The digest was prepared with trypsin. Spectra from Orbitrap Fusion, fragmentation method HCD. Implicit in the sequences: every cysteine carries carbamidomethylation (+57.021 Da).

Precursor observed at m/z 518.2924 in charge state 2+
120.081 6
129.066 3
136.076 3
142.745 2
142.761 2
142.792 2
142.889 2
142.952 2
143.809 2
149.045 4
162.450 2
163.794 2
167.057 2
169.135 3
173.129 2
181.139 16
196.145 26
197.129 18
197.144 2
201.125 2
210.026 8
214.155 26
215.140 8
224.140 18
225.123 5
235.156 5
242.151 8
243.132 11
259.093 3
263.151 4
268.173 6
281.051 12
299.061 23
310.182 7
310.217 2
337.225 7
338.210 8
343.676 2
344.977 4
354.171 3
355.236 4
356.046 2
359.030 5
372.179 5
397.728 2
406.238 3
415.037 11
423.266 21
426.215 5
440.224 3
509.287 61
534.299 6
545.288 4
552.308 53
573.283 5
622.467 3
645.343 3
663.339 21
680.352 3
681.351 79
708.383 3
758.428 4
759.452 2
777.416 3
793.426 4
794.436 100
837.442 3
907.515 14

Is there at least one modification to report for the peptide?
Yes, the peptide carries a heavy SILAC label on R8.

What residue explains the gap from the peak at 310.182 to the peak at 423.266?
Observed 113.084, residue mass 113.084, matched to leucine or isoleucine (L/I).

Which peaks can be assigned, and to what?
181.139 y1, 214.155 a2, 215.140 internal LE-CO, 224.140 b2-H2O, 225.123 b2-NH3, 242.151 b2, 243.132 internal LE, 259.093 internal EE, 310.182 y2, 337.225 b3-H2O, 338.210 b3-NH3, 355.236 b3, 372.179 internal LEE, 406.238 y3-NH3, 423.266 y3, 509.287 parent-H2O^2, 534.299 y4-H2O, 552.308 y4, 663.339 y5-H2O, 681.351 y5, 777.416 y6-NH3, 794.436 y6, 837.442 b7-H2O, 907.515 y7

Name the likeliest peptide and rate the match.
QLLEELER(+6.02)
P(correct): 99%

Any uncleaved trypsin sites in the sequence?
No site was missed.

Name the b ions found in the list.
b2 and b3.